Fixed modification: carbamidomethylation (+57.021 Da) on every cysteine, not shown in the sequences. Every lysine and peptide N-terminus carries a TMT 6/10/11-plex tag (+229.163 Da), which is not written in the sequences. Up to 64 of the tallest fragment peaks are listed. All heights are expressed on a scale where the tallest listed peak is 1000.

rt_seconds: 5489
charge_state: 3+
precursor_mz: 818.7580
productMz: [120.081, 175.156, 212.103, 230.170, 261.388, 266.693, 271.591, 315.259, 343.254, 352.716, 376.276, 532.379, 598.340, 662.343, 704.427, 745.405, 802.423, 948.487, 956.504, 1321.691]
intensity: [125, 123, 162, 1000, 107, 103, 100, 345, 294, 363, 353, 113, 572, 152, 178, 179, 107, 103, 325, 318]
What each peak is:
y1: 376.28
y2: 532.38
y2^2: 266.69
y4: 704.43
y4^2: 352.72
y6: 948.49
y9: 1321.69
b1: 343.25
b4: 662.34
y5-NH3: 802.42
b4-CH4SO: 598.34
b5-CH4SO: 745.41
b7-CH4SO: 956.50
a1: 315.26
PN internal: 212.10
F immonium: 120.08
intact tag: 230.17
Plausible peptides:
  LGM[Oxidation]DFPNLPYLEDGDRK (good, 90%)
Modified residues: oxidation on M3
Elemental formula: C104[13C]8H174N24[15N]2O33S
Calculated mass: 2453.2666 Da
Precursor mass error: -5.9 ppm
Cleavages seen: 7 of 16
Protein: glutathione transferase (gstm.1, Q6PFJ6)
Residues: 53-69
Organism: Danio rerio

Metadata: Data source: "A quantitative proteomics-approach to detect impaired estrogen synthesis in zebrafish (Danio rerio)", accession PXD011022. This one is from Danio rerio. Sample details: material: testis; time: 21 days exposure. Digestion enzyme: trypsin. The peptides were measured on Q Exactive.